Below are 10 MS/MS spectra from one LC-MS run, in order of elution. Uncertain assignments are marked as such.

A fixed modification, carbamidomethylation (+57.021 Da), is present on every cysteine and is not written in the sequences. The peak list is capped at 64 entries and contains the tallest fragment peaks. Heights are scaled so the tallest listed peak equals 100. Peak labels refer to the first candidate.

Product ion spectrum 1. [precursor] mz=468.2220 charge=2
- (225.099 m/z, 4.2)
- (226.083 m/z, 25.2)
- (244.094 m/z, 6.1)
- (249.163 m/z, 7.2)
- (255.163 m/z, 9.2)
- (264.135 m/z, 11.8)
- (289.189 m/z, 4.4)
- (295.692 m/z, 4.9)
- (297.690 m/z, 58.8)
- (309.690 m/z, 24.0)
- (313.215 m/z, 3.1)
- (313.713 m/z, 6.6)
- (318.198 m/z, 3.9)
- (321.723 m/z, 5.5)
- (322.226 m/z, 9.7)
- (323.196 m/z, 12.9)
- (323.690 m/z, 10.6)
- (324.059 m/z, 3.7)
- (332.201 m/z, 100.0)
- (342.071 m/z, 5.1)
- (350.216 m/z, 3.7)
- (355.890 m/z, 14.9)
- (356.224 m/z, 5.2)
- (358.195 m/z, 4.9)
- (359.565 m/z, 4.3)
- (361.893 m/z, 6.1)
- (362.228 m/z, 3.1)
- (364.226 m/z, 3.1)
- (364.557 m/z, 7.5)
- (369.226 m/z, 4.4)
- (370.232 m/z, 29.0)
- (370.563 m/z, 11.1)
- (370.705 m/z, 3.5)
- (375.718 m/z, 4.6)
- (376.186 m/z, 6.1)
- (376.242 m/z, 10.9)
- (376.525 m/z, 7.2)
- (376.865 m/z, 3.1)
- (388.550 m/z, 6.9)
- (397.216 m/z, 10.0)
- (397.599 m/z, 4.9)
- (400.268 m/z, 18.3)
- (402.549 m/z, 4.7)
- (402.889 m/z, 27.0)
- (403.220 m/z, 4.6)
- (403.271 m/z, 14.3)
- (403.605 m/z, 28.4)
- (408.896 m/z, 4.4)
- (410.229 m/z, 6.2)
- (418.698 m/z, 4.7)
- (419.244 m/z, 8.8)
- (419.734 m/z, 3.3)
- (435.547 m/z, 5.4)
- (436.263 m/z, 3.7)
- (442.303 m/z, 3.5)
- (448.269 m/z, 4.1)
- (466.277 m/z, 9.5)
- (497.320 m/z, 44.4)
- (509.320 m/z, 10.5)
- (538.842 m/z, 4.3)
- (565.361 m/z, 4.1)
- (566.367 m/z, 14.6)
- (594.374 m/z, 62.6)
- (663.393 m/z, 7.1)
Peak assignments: -
Putative peptide: unidentified

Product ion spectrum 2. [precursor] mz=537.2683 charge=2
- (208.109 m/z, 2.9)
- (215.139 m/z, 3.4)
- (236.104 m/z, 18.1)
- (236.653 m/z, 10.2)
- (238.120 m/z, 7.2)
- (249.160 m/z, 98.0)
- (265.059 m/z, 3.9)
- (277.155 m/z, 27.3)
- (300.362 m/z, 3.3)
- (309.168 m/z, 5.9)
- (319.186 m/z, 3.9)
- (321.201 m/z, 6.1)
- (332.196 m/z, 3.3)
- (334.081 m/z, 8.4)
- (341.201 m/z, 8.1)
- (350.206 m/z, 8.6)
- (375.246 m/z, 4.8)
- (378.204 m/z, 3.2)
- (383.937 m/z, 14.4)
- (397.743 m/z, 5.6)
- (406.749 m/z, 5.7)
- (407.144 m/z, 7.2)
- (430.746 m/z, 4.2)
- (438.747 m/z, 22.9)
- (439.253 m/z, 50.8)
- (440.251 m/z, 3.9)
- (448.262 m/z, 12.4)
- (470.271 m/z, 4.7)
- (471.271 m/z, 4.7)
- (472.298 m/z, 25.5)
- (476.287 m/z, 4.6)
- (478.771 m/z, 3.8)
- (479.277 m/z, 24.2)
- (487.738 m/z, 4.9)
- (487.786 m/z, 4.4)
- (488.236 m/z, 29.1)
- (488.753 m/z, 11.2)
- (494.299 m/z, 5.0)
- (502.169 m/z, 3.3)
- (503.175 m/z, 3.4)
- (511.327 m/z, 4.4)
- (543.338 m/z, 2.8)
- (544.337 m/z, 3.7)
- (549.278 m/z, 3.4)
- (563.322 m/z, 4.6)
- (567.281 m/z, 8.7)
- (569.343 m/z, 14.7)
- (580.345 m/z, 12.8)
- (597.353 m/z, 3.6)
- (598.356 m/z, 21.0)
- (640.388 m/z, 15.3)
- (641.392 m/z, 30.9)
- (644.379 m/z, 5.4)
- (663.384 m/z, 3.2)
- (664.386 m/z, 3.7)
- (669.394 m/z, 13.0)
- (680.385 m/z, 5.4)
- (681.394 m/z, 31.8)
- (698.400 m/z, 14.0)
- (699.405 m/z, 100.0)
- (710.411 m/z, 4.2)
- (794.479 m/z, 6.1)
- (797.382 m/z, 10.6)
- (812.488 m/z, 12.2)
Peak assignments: y6 (797.38), b2 (277.16), b3 (378.20), y4-H3PO4 (511.33), y5-H3PO4 (598.36), y6-H3PO4 (699.41), y7-H3PO4 (812.49), y7-H3PO4++ (406.75), a2 (249.16), a3 (350.21)
Putative peptide: YLTSS(+79.97)R(+6.02)EK(+4.03)
P(correct): 40%
Alternative assignments: YLTS(+79.97)SR(+6.02)EK(+4.03), probability 5%

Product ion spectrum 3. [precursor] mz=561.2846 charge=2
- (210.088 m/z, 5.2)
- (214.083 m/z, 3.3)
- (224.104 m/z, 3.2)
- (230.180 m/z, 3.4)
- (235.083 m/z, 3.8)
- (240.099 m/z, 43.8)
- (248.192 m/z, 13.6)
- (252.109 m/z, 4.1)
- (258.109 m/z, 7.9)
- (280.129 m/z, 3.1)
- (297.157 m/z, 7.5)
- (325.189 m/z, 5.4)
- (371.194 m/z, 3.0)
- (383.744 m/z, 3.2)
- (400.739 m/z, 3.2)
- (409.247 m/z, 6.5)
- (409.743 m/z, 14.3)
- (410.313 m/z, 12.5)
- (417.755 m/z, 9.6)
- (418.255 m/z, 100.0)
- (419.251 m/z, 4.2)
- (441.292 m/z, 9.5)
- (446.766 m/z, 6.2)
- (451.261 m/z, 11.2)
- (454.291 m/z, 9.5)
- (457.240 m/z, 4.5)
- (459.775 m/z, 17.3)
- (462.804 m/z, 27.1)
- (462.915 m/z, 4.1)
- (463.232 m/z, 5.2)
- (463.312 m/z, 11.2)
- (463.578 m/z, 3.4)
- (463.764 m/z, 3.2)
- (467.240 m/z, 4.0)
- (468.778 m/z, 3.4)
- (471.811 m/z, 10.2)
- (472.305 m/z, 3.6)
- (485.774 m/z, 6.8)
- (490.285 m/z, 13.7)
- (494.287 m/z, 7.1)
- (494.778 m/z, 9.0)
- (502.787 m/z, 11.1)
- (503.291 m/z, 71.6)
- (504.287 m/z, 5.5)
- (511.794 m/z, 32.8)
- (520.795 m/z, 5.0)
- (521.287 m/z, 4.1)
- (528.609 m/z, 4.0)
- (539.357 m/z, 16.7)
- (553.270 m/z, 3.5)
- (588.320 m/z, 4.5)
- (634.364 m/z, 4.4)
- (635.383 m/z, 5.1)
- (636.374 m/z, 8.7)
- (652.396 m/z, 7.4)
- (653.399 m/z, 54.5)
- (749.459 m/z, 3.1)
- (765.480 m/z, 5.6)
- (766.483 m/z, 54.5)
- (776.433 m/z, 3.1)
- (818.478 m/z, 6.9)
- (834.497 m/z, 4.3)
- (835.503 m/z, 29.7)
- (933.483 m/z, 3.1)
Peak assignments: y2 (248.19), y3 (410.31), y4 (539.36), y5 (653.40), y6 (766.48), y6++ (383.74), y7 (933.48), y7++ (467.24), y2-H2O (230.18), y5-H2O (635.38), y5-NH3 (636.37), y6-NH3 (749.46), y7-H3PO4 (835.50), y7-H3PO4++ (418.26), y8-H3PO4++ (468.78), b3-H3PO4 (258.11), b4-H3PO4 (371.19)
Putative peptide: STS(+79.97)LNER(+6.02)PK(+4.03)
P(correct): 99%

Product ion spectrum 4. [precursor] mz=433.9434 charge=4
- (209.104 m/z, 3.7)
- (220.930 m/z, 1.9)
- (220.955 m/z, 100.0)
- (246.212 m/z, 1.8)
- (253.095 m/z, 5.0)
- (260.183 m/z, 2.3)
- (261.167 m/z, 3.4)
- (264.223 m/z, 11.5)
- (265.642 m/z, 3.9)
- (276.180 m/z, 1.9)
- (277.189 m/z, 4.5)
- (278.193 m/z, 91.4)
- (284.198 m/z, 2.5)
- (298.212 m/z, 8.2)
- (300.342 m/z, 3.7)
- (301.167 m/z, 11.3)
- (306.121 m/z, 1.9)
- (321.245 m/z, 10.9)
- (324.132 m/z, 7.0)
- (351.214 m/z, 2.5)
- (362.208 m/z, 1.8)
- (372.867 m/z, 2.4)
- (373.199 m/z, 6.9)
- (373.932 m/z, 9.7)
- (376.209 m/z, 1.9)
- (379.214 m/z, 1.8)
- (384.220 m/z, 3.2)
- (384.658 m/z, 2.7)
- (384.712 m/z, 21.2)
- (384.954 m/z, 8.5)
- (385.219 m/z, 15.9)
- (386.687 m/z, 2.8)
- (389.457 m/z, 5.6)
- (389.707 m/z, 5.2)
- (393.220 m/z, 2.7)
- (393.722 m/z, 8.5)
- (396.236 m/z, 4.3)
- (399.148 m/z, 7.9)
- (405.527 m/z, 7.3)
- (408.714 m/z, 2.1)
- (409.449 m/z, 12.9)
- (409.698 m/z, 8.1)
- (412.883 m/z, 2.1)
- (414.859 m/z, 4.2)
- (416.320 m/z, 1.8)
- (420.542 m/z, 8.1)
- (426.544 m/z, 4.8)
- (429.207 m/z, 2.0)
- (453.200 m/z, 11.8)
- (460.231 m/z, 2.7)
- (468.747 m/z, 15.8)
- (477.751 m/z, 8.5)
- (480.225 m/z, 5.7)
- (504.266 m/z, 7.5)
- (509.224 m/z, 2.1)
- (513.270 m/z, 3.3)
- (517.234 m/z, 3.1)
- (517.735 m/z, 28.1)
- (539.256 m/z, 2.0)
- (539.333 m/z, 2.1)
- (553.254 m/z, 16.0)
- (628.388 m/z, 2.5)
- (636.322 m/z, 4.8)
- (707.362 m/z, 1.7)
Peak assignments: y2 (278.19), y3 (393.22), y4++ (265.64), y5++ (301.17), y8++ (513.27), y10+++ (412.88), y2-H2O (260.18), y2-NH3 (261.17), y8-H2O++ (504.27), b3-H3PO4 (399.15), b6-H3PO4++ (386.69), b8-H3PO4++ (517.74), b9-H3PO4++ (553.25), precursor-H3PO4++++ (409.45), int DAH (324.13), int PNR(+6.02)FD (636.32), int PNR(+6.02)FDA (707.36), precursor-H3PO4++++ M+1 (409.70)
Putative peptide: S(+79.97)R(+6.02)S(+79.97)PNR(+6.02)FDAHDPR(+6.02)
P(correct): 99%

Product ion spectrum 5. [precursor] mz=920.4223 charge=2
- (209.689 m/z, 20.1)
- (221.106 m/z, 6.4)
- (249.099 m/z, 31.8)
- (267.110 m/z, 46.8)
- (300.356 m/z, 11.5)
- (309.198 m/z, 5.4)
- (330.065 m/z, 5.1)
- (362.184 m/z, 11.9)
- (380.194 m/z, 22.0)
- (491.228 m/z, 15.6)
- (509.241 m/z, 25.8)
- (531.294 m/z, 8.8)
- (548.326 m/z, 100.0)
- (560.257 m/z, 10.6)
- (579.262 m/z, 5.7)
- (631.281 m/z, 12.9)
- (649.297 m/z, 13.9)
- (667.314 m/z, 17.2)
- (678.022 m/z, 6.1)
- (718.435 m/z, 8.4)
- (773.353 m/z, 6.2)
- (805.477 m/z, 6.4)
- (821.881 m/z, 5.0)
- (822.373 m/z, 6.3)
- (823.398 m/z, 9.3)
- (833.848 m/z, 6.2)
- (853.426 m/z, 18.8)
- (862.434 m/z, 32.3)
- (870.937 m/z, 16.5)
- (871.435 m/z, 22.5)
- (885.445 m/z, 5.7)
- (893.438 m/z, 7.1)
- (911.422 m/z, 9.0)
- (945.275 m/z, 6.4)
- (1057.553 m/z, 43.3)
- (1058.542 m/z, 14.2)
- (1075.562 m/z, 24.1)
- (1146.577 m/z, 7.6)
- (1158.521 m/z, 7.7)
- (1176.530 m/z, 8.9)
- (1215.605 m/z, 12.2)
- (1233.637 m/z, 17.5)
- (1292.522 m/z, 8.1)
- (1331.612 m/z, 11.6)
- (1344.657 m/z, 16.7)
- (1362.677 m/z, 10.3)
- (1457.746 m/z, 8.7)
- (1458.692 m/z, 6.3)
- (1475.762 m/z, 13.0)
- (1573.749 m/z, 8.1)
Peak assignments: y2 (309.20), y5 (548.33), y7 (718.44), y8 (805.48), y13 (1331.61), y15 (1573.75), b2 (267.11), b3 (380.19), b4 (509.24), b6 (667.31), b12 (1292.52), y5-NH3 (531.29), y11-H3PO4 (1075.56), y13-H3PO4 (1233.64), y14-H3PO4 (1362.68), y15-H3PO4 (1475.76), b2-H2O (249.10), b3-H2O (362.18), b4-H2O (491.23), b6-H2O (649.30), precursor-H3PO4++ (871.44), precursor-H2O++ (911.42)
Putative peptide: EHLESASS(+79.97)NSGIPAAQR(+6.02)
P(correct): 45%
Alternative assignments: EHLESAS(+79.97)SNSGIPAAQR(+6.02), probability 35%; EHLESASSNS(+79.97)GIPAAQR(+6.02), probability 15%

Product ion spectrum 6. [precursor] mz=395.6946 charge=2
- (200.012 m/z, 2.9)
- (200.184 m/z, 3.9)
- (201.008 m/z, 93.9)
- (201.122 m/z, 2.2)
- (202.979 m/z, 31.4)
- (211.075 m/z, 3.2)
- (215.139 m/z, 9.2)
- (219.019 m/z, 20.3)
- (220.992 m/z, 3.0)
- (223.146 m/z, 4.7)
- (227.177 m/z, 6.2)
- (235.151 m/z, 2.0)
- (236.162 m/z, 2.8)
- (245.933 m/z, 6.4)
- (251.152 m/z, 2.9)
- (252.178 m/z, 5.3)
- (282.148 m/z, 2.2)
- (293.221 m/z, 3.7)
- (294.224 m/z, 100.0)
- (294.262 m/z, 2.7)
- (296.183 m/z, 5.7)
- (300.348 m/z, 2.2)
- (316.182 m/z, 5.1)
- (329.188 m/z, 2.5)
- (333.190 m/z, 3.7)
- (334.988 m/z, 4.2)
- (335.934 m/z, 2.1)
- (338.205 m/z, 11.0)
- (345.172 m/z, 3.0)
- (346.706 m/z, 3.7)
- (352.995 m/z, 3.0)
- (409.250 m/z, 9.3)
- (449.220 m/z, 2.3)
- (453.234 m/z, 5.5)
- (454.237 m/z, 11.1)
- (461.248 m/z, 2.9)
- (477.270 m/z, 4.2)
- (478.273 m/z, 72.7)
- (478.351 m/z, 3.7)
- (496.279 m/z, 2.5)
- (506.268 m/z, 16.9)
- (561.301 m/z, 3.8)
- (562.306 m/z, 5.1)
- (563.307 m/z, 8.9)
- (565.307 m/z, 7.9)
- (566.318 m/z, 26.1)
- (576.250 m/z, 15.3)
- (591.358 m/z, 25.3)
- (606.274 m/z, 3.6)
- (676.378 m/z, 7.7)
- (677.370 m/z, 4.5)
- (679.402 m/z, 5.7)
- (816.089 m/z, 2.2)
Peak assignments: b2 (215.14), b4 (409.25), b5 (576.25), b5-H3PO4 (478.27), precursor-H3PO4++ (346.71)
Putative peptide: LTPPS(+79.97)PV
P(correct): 60%
Alternative assignments: LT(+79.97)PPSPV, probability 20%

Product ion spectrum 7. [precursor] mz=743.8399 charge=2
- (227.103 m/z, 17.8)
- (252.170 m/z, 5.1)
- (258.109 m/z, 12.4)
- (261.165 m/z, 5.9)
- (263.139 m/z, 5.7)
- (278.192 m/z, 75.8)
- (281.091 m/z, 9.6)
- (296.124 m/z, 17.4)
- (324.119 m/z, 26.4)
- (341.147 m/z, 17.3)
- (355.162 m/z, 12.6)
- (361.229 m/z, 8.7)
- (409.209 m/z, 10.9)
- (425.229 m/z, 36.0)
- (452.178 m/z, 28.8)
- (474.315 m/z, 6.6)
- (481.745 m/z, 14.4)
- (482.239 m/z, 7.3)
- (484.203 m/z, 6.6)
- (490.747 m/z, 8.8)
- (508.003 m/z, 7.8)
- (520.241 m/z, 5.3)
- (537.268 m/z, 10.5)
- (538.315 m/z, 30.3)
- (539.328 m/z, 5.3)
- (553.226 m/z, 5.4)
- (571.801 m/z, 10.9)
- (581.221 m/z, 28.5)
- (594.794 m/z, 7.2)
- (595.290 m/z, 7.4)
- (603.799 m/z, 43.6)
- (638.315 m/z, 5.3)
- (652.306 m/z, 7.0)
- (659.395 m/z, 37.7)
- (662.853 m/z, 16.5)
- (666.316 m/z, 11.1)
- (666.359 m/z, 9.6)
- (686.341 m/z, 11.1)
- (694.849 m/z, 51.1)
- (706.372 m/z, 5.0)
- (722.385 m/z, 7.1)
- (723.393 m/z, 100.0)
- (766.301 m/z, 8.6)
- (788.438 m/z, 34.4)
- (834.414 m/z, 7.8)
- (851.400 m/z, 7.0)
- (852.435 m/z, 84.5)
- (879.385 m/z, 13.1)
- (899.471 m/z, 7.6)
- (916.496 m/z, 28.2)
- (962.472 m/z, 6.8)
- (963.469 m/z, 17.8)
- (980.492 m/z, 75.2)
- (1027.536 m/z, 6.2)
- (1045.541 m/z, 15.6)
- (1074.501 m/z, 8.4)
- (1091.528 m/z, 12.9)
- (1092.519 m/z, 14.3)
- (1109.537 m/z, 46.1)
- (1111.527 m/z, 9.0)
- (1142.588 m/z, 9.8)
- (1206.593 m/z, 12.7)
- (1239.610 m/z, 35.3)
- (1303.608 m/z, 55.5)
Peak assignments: y2 (278.19), y3 (425.23), y4 (538.32), y6 (723.39), y7 (852.44), y8 (980.49), y8++ (490.75), y9 (1109.54), y10 (1206.59), y10++ (603.80), b2 (281.09), y2-NH3 (261.17), y3-CH4SO (361.23), y4-CH4SO (474.32), y6-CH4SO (659.40), y6-NH3 (706.37), y7-CH4SO (788.44), y8-CH4SO (916.50), y8-NH3 (963.47), y8-H2O++ (481.75), y8-NH3++ (482.24), y9-CH4SO (1045.54), y9-H2O (1091.53), y9-NH3 (1092.52), y10-CH4SO (1142.59), y10-CH4SO++ (571.80), y10-H2O++ (594.79), y10-NH3++ (595.29), y11-H3PO4++ (638.32), b4-H3PO4 (409.21), b5-H3PO4 (537.27), b6-H3PO4 (666.32), b8-H3PO4 (851.40), precursor-H3PO4++ (694.85), int PE (227.10), int EQ (258.11), int PEQ (355.16), int PEQE (484.20)
Putative peptide: LS(+79.97)PEQEGQLM(+15.99)PR(+6.02)
P(correct): 99%

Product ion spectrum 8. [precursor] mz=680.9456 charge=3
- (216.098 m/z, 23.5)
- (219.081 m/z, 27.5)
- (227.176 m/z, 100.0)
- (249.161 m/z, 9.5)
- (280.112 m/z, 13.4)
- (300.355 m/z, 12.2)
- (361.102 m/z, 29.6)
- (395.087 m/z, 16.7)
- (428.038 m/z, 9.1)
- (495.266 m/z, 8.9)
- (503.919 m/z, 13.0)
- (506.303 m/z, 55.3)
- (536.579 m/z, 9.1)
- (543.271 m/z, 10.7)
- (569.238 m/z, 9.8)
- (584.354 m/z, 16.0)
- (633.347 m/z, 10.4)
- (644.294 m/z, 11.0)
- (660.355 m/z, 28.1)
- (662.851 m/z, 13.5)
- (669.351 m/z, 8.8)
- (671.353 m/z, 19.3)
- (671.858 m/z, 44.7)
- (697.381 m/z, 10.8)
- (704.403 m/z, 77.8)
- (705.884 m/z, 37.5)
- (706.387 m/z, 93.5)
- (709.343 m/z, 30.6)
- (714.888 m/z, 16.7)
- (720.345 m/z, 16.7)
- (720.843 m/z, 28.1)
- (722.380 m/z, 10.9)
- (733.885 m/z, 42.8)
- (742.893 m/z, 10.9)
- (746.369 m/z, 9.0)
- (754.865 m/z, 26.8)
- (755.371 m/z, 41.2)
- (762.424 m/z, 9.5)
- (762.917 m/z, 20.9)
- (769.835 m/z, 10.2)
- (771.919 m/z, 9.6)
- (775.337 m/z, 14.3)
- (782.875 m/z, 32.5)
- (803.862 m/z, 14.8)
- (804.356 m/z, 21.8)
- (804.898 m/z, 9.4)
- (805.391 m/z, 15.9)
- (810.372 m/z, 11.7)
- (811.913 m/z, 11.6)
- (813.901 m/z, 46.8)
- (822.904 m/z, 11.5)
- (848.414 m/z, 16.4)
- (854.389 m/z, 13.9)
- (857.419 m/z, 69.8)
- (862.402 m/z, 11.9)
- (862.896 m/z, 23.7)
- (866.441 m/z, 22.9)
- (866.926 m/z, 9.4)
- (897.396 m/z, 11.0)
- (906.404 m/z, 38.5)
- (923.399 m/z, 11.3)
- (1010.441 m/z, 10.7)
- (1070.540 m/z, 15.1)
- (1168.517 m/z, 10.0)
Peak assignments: y4 (506.30), y6 (704.40), b2 (219.08), b6 (775.34), y10-H3PO4 (1168.52), y12-H3PO4++ (709.34), y13-H3PO4++ (782.88), y14-H3PO4++ (862.90), y15-H3PO4++ (906.40), b3-H2O (361.10), b7-H2O (854.39)
Putative peptide: MSCFSR(+6.02)PS(+79.97)MS(+79.97)PTPLDR(+6.02)
P(correct): 85%

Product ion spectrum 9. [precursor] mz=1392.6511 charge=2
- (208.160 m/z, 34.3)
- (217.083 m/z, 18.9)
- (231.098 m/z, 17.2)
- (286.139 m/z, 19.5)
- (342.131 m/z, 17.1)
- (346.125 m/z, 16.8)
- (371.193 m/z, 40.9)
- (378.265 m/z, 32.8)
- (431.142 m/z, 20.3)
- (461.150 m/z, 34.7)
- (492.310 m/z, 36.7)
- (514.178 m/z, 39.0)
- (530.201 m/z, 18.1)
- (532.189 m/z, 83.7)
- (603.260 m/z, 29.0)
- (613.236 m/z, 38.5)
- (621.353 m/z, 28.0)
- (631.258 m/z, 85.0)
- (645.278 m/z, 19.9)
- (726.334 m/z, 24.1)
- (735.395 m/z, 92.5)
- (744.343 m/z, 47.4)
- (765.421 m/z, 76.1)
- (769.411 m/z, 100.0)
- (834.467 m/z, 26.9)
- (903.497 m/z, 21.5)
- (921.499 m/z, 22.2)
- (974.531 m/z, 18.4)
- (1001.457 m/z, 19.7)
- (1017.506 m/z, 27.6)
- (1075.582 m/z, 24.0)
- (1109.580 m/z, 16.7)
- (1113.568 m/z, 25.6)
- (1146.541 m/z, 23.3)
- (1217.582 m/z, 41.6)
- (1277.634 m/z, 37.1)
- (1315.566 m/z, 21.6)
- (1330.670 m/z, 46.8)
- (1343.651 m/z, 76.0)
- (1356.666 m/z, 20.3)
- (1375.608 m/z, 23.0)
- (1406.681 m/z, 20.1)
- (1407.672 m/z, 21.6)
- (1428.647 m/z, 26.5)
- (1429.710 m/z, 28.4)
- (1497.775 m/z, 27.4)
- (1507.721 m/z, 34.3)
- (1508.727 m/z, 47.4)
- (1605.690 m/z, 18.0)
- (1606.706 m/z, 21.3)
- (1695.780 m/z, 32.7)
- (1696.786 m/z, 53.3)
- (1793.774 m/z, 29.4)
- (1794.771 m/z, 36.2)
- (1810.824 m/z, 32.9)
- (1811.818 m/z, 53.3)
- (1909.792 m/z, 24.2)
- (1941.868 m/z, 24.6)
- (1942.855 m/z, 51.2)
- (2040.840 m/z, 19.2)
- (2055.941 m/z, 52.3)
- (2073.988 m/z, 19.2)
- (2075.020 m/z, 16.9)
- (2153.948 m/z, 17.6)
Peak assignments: y10 (1315.57), y11 (1428.65), b3 (371.19), b12 (1356.67), y8-H3PO4 (1017.51), y9-H3PO4 (1146.54), y10-H3PO4 (1217.58), y11-H3PO4 (1330.67), y12-H3PO4 (1429.71), y18-H3PO4 (2073.99), y18-H2O (2153.95), precursor-H3PO4++ (1343.65)
Putative peptide: LEQLESGEEELVLAEYES(+79.97)DEEK(+4.03)K(+4.03)
P(correct): 45%

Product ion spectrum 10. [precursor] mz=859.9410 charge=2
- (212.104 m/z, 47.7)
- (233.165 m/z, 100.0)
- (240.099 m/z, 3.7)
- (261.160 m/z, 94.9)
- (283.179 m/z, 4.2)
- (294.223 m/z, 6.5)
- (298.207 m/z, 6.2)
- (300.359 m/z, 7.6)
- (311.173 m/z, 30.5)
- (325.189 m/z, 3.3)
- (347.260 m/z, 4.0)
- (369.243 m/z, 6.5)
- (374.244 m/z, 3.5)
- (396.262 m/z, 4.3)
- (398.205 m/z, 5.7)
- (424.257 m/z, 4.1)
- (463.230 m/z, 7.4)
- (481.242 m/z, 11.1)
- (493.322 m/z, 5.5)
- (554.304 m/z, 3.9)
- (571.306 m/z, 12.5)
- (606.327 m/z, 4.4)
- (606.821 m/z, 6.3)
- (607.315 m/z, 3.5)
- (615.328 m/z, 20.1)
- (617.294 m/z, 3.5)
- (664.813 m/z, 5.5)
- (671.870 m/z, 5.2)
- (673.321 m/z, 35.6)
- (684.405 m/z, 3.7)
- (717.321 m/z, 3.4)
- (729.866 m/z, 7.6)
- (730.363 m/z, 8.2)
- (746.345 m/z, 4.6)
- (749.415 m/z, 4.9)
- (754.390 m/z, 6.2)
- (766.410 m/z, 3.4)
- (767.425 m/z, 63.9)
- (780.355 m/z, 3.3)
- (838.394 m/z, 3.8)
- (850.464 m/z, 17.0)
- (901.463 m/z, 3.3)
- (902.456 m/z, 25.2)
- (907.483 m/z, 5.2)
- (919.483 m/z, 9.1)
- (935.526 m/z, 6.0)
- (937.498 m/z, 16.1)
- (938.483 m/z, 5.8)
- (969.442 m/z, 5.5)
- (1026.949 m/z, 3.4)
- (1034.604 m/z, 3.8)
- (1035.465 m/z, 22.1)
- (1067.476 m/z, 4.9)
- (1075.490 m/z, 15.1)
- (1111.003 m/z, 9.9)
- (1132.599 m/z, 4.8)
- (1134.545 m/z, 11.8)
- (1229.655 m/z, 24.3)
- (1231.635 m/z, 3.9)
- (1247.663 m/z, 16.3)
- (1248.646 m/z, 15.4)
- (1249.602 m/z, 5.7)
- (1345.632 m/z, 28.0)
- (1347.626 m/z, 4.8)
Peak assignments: y2 (298.21), y3 (369.24), y5 (571.31), y7 (767.43), y9 (1035.47), y10 (1134.55), y12 (1345.63), y12++ (673.32), y13++ (729.87), b2 (261.16), b3 (374.24), b6 (684.41), y7-H2O (749.42), y8-H3PO4 (850.46), y9-H3PO4 (937.50), y12-H3PO4 (1247.66), y12-NH3++ (664.81), a2 (233.17), int PN (212.10), int PNV (311.17), int LPN (325.19), int PNVS (398.21), int LPNV (424.26), int PVSDAF (617.29), y13++ M+1 (730.36)
Putative peptide: FILPNVST(+79.97)PVSDAFK(+4.03)
P(correct): 90%
Alternative assignments: FILPNVS(+79.97)TPVSDAFK(+4.03), probability 10%

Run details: This sample is of Homo sapiens origin. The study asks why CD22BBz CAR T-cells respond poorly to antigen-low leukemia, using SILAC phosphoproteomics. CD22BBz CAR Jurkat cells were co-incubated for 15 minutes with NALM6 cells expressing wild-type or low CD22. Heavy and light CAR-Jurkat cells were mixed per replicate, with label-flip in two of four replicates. Proteins were digested with trypsin. Mass spectrometer: Q Exactive HF-X. Fragmentation method: HCD.